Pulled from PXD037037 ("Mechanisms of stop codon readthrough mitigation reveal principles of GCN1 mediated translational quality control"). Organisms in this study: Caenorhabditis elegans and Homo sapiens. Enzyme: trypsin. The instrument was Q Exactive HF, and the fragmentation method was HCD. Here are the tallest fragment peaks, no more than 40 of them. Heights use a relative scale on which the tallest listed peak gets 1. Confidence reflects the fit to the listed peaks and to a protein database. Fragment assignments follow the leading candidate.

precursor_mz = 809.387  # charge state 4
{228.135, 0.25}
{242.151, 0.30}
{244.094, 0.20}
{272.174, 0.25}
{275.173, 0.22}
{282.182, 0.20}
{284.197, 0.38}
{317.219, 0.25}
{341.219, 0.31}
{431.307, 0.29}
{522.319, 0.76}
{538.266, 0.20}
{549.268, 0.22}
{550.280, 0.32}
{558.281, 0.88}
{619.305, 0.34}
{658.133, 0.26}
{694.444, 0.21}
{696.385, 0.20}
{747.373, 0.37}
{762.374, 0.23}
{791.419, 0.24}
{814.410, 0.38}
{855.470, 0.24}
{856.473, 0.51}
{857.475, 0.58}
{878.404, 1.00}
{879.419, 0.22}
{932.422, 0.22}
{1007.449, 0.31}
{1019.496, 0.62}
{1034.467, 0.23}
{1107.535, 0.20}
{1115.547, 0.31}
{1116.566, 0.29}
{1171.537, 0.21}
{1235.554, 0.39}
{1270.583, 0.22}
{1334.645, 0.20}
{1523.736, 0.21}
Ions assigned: 275.173 y2+, 619.305 y5+, 747.373 y6+, 1523.736 y13+, 762.374 y13++, 1019.496 y18++, 932.422 y24+++, 242.151 b2+, 341.219 b3+, 1034.467 b9+, 1171.537 b21-H2O++, 1235.554 b22-H2O++
Candidate: QLVVM[Oxidation]GEM[Oxidation]NYGENTIHININGQQSQEQK
ID confidence: probable
Modifications: oxidation on M5 and oxidation on M8; Formula: C134H216N40O49S2; Calculated monoisotopic mass: 3233.5081 Da; Cleavages seen: 9 of 27; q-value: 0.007; Protein match: Vitellogenin-6 (vit-6, P18948); Protein positions: 1173-1200; Precursor neutral mass: 3233.519 Da; Residues whose order the peaks leave open: Q1-L2, M5-N9, G11-I15, H16-Q22, S24-E26, Q27-K28